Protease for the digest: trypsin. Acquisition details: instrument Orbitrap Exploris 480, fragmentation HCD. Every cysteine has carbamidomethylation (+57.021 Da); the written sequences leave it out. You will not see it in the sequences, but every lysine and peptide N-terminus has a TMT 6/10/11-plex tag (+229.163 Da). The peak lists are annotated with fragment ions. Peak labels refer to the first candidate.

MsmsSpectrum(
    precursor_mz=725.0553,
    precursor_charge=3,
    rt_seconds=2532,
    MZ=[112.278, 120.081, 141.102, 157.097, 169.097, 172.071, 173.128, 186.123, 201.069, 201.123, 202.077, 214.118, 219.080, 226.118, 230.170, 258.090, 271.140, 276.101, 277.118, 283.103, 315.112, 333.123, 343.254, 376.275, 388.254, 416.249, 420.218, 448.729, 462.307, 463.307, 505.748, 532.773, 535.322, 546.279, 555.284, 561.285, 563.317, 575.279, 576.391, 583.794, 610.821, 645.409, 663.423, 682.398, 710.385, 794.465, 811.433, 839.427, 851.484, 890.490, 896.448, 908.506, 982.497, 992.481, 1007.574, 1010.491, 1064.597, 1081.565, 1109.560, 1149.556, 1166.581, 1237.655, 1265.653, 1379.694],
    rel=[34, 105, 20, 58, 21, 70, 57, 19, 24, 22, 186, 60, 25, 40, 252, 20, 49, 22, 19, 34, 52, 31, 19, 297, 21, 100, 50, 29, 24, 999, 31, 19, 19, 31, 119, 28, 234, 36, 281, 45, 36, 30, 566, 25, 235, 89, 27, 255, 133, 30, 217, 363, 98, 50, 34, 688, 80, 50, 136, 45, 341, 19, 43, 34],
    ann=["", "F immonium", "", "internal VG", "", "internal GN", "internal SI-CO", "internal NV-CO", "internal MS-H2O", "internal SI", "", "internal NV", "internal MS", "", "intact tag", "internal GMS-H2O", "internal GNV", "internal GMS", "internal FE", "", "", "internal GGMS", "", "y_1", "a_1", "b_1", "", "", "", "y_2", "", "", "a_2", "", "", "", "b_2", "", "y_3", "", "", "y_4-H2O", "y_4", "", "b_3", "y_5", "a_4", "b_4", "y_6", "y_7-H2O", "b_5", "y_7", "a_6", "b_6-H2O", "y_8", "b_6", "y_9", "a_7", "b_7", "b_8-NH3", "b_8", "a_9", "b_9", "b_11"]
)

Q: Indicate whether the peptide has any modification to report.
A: Negative.

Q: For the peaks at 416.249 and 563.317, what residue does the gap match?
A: Gap 147.068: phenylalanine (F), residue mass 147.068.

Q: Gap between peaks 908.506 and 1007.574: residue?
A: Taking the difference yields 99.068, in agreement with valine (V), residue mass 99.068.

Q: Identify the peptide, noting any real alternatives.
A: WFFEGNVGVGGMSISK (99%)